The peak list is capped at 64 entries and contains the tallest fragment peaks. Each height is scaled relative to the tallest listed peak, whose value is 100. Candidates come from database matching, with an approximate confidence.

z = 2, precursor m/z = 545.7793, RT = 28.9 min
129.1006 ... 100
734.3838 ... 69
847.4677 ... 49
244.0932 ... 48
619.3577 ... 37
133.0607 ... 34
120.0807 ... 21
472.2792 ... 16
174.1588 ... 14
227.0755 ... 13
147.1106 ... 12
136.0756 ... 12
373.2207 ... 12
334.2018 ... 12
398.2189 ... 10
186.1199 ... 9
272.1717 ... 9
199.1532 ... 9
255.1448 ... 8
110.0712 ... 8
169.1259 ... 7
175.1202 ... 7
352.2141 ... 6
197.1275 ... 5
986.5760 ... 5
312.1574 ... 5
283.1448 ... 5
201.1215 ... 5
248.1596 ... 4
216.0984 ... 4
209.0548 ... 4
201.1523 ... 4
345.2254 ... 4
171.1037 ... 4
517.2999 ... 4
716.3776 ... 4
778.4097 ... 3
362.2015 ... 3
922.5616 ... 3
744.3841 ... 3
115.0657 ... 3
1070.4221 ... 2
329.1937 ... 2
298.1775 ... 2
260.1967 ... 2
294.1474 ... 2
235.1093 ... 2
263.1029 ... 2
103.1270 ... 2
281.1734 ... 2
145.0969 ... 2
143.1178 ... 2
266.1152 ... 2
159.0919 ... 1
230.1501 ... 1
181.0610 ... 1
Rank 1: DQIDFVTPR
Estimated confidence: confident
Modified residues: none | Chemical formula: C48H75N13O16 | Error: -1.3 ppm | Backbone bonds with an ion: 6 of 8 | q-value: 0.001 | Measured neutral mass: 1089.544 Da | Order not shown by the fragments: D1-Q2, F5-V6
Fragment matches: 734.3838 is y6 | 847.4677 is y7 | 244.0932 is b2 | 619.3577 is y5 | 120.0807 is immonium F | 373.2207 is y3 | 272.1717 is y2 | 255.1448 is y2-NH3 | 175.1202 is y1 | 201.1215 is int VT | 216.0984 is a2 | 716.3776 is y6-H2O | 298.1775 is int VTP | 235.1093 is int DF-CO | 263.1029 is int DF

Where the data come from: Proteolysis: trypsin.